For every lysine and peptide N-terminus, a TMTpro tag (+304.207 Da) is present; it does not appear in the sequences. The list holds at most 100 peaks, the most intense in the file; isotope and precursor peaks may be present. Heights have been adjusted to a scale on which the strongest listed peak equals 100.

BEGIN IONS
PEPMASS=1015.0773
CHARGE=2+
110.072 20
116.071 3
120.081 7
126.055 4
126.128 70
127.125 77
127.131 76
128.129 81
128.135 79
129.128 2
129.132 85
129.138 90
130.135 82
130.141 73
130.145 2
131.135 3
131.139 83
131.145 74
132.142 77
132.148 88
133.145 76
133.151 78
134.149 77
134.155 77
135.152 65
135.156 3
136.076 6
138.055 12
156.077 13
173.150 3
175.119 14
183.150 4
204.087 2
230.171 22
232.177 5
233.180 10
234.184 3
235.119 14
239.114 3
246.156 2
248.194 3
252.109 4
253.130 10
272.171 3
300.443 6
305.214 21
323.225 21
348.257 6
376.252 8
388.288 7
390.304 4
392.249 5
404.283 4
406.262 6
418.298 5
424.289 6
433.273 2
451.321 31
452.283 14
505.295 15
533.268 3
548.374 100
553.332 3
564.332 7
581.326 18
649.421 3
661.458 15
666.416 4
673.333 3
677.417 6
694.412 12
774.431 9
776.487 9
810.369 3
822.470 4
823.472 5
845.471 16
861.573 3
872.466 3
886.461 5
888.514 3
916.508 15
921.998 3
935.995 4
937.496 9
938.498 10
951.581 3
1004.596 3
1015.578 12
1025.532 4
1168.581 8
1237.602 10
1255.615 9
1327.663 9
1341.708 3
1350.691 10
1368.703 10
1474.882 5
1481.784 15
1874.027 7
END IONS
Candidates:
  FELQDSGSSLLPK, 0.99
Formula: C79[13C]14H151N17[15N]4O28; Calculated monoisotopic mass: 2028.1389 Da; Share of listed intensity explained: 82%; Backbone bonds with an ion: 10 of 12; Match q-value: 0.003; Source protein: von Willebrand factor A domain-containing protein 8 (VWA8, A3KMH1); Species: Homo sapiens; Precursor neutral mass: 2028.140 Da
Identified fragments: 120.081: imm F, 126.128: reporter, 127.125: reporter, 127.131: reporter, 128.129: reporter, 128.135: reporter, 129.128: reporter, 129.132: reporter, 129.138: reporter, 130.135: reporter, 130.141: reporter, 130.145: reporter, 131.135: reporter, 131.139: reporter, 131.145: reporter, 132.142: reporter, 132.148: reporter, 133.145: reporter, 133.151: reporter, 134.149: reporter, 134.155: reporter, 135.152: reporter, 135.156: reporter, 305.214: intact tag, 424.289: a1, 451.321: y1, 452.283: b1, 548.374: y2, 553.332: a2, 581.326: b2, 661.458: y3, 666.416: a3, 694.412: b3, 822.470: b4, 861.573: y5, 937.496: b5, 938.498: b5 M+1, 1168.581: b8, 1237.602: b9-H2O, 1255.615: b9, 1350.691: b10-H2O, 1368.703: b10, 1481.784: b11

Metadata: Origin (species): Homo sapiens. The digestion used trypsin. Measurements were performed with Q Exactive HF-X as the instrument. Fragment peaks have been charge-reduced to 1+ wherever their charge could be determined.